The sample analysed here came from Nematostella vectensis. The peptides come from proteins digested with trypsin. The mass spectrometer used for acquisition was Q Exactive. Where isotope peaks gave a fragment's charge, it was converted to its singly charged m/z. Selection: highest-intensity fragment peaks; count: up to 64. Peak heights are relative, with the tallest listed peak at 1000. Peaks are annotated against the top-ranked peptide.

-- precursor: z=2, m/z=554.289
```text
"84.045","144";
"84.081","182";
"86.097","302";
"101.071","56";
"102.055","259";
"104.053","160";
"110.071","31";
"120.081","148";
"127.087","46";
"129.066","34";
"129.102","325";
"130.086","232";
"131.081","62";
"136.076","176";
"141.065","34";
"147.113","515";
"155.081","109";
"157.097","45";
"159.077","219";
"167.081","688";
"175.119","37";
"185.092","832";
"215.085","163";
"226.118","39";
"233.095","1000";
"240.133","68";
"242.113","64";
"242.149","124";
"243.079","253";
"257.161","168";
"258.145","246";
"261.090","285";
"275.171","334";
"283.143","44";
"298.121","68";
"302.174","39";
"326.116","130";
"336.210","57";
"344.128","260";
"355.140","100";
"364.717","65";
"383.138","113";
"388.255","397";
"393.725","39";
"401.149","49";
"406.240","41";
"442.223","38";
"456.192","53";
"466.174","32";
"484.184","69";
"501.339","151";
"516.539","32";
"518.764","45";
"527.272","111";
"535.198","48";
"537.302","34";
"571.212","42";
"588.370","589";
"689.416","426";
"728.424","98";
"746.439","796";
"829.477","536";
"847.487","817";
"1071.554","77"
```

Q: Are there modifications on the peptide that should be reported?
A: No reportable modification.

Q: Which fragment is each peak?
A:
| m/z | ion |
|---|---|
| 233.095 | a2 |
| 847.487 | y8 |
| 746.439 | y7 |
| 588.370 | y5 |
| 829.477 | y8-18 |
| 147.113 | y1 |
| 689.416 | y6 |
| 388.255 | y3 |
| 275.171 | y2 |
| 129.102 | y1-18 |
| 86.097 | imm(L/I) |
| 261.090 | b2 |
| 344.128 | b3-18 |
| 102.055 | a1 |
| 243.079 | b2-18 |
| 258.145 | y2-17 |
| 130.086 | y1-17 |
| 159.077 | int(TG) |
| 84.081 | imm(K-17) |
| 257.161 | y2-18 |
| 104.053 | imm(M) |
| 501.339 | y4 |
| 84.045 | imm(E-18) |
| 242.149 | int(LQ) |
| 728.424 | y7-18 |
| 364.717 | y7-18^2 |
| 131.081 | int(TG-28) |
| 336.210 | y6-18^2 |
| 101.071 | imm(Q) |
| 401.149 | b4-18 |
| 141.065 | int(TG-18) |

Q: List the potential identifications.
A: EMTGTSLLQK
Certainty: 99%

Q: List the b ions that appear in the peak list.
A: b2.

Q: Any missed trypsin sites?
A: There are none.

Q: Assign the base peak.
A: Ion a2 is the peak at m/z 233.095: the first 2 residues (EM), charge 1+, minus CO.